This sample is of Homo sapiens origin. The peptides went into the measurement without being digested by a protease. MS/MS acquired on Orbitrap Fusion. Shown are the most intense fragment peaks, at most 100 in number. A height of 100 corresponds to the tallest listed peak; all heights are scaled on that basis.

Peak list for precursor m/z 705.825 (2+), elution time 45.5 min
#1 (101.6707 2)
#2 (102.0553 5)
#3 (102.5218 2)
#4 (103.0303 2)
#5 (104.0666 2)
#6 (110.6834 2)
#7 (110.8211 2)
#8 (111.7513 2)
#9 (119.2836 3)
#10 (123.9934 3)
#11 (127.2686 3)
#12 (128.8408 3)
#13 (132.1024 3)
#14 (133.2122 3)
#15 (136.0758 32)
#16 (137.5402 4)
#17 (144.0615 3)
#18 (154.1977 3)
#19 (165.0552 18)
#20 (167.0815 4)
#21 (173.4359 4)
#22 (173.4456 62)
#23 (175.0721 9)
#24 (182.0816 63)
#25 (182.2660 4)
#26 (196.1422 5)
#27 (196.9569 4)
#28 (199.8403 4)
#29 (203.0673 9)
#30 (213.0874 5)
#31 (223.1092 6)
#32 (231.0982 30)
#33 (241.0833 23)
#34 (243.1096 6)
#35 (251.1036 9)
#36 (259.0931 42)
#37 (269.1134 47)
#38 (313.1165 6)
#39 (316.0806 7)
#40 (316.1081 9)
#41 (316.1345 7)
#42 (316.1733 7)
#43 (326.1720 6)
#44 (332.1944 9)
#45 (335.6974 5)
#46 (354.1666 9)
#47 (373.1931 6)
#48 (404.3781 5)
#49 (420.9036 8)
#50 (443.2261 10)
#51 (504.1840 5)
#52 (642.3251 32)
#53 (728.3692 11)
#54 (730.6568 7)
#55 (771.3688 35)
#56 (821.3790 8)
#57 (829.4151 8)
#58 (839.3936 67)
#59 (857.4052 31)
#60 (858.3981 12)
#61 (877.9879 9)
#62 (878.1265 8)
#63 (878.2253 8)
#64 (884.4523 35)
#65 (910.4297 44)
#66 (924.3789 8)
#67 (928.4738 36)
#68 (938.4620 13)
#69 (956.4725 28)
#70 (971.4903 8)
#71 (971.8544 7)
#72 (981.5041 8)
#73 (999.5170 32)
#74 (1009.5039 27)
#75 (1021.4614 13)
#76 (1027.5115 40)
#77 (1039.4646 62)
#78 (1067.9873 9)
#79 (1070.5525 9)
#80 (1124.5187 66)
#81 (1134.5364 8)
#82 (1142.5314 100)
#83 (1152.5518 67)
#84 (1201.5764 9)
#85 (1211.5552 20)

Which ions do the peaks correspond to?
102.0553 -> a1, 136.0758 -> imm. Y, 175.0721 -> DS-CO internal, 182.0816 -> y1, 203.0673 -> DS internal, 231.0982 -> a2, 241.0833 -> b2-H2O, 251.1036 -> y2-H2O, 259.0931 -> b2, 269.1134 -> y2, 354.1666 -> b3-H2O, 728.3692 -> b6, 821.3790 -> y7-H2O, 839.3936 -> y7, 857.4052 -> b7, 910.4297 -> y8, 928.4738 -> a8, 938.4620 -> b8-H2O, 956.4725 -> b8, 999.5170 -> a9, 1009.5039 -> b9-H2O, 1021.4614 -> y9-H2O, 1027.5115 -> b9, 1039.4646 -> y9, 1124.5187 -> b10-H2O, 1134.5364 -> y10-H2O, 1142.5314 -> b10, 1152.5518 -> y10, 1211.5552 -> b11-H2O

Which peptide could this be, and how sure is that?
EEIEAREVADSY - 99%

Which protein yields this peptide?
STING ER exit protein (STEEP1, Q9H5V9), residues 167 to 178.